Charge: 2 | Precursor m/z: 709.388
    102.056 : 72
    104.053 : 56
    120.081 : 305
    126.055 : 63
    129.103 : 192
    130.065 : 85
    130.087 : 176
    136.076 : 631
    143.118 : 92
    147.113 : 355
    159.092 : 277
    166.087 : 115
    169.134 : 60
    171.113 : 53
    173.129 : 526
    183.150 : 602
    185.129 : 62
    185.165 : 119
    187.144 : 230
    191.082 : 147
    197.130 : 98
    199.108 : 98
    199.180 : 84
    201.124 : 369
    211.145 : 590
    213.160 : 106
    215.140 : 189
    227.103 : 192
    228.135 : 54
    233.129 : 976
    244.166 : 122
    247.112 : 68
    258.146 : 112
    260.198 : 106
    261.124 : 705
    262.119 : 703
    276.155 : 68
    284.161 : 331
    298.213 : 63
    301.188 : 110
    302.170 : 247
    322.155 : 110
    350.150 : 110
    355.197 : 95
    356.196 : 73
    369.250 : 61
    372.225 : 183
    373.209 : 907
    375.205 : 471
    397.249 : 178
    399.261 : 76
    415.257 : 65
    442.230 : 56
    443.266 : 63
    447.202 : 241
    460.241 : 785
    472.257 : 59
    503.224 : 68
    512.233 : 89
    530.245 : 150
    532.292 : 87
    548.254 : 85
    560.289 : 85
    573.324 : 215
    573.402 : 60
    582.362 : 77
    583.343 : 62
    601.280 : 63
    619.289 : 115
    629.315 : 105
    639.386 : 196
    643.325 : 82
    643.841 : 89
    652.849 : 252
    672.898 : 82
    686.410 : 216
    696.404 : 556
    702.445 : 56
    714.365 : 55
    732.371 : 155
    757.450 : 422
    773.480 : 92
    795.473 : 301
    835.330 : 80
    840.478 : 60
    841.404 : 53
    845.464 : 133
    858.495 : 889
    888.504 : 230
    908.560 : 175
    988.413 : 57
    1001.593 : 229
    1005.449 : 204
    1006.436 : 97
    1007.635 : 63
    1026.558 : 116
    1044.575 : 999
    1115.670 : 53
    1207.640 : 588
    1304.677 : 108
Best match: LPYWTALLSPEK [very strong, 99%]
PTMs: none
Molecular formula: C69H104N14O18
Monoisotopic mass: 1416.7653 Da
Intensity explained: 58%
Bonds covered: 11 of 11
Protein match: Hcy-binding domain-containing protein (FUG_LOCUS306198, A0A2H3GWH8)
Assigned peaks: [(102.06, "Imm-E"), (129.10, "y1-H2O+"), (130.09, "y1-NH3+"), (136.08, "Imm-Y"), (147.11, "y1+"), (159.09, "Imm-W"), (183.15, "a2+"), (185.13, "int AL"), (199.11, "int PE-CO"), (211.15, "b2+"), (227.10, "int PE"), (233.13, "int PY-CO"), (258.15, "y2-H2O+"), (261.12, "int PY"), (276.16, "y2+"), (298.21, "int ALL"), (322.16, "int YW-CO"), (350.15, "int YW"), (355.20, "y3-H2O+"), (356.20, "b3-H2O+"), (373.21, "y3+"), (399.26, "int TALL"), (442.23, "y4-H2O+"), (447.20, "int PYW"), (460.24, "y4+"), (472.26, "int WTAL"), (532.29, "a4+"), (548.25, "int PYWT"), (560.29, "b4+"), (573.32, "y5+"), (619.29, "int PYWTA"), (643.33, "b5-H2O+"), (643.84, "y11-H2O++"), (652.85, "y11++"), (686.41, "y6+"), (714.37, "b6-H2O+"), (732.37, "b6+"), (757.45, "y7+"), (840.48, "y8-H2O+"), (845.46, "b7+"), (858.50, "y8+"), (1026.56, "y9-H2O+"), (1044.58, "y9+"), (1207.64, "y10+")]
Likely interfering peptide: SLTLIDAETLVLK/2 at m/z 708.42, with b2+ 201.12, y2+ 260.20, b3+ 302.17, b4+ 415.26, y5+ 573.40, y6+ 702.45, y7+ 773.48, y8+ 888.50, y9+ 1001.59

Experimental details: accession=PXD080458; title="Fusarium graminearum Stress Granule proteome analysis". Sample: Fusarium graminearum. Digest: trypsin. The spectra were recorded on Q Exactive.